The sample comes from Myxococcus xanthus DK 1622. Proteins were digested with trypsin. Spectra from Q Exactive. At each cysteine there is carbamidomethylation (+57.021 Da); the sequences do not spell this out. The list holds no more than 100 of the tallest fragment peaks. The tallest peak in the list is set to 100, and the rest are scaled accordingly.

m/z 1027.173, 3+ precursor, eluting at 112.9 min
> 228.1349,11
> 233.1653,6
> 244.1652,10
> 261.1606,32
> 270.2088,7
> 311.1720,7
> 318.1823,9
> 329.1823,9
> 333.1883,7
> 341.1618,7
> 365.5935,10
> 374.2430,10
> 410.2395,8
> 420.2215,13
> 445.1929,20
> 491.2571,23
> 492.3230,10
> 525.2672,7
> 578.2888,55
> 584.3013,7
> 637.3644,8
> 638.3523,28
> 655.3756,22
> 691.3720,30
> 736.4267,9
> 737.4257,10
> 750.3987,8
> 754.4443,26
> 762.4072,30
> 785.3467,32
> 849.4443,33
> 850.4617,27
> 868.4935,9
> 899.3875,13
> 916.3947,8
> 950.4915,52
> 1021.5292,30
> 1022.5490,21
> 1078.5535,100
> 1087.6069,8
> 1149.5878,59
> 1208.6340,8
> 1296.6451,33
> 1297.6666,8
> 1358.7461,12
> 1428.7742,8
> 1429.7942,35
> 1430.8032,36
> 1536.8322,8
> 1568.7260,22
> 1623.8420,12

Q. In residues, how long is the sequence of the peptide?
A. 30 residues.

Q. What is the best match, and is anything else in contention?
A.
#1 QVTVNIVNPGWVETDMFAGATSAISASTGR (confidence 99%)

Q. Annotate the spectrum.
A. 228.1349 is b2, 311.1720 is b3-H2O, 329.1823 is b3, 333.1883 is y3, 341.1618 is internal PGW, 410.2395 is b4-H2O, 420.2215 is y4, 445.1929 is internal VETD, 491.2571 is y5, 525.2672 is b5-NH3, 578.2888 is y6, 637.3644 is b6-H2O, 638.3523 is b6-NH3, 655.3756 is b6, 691.3720 is y7, 736.4267 is b7-H2O, 737.4257 is b7-NH3, 754.4443 is b7, 762.4072 is y8, 849.4443 is y9, 868.4935 is b8, 950.4915 is y10, 1021.5292 is y11, 1022.5490 is b10, 1078.5535 is y12, 1149.5878 is y13, 1208.6340 is b11, 1296.6451 is y14

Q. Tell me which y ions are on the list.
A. y3, y4, y5, y6, y7, y8, y9, y10, y11, y12, y13 and y14.

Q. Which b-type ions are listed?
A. b2, b3, b6, b7, b8, b10 and b11.

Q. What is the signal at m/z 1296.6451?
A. That peak, m/z 1296.6451, is y14: the last 14 residues (FAGATSAISASTGR), charge 1+.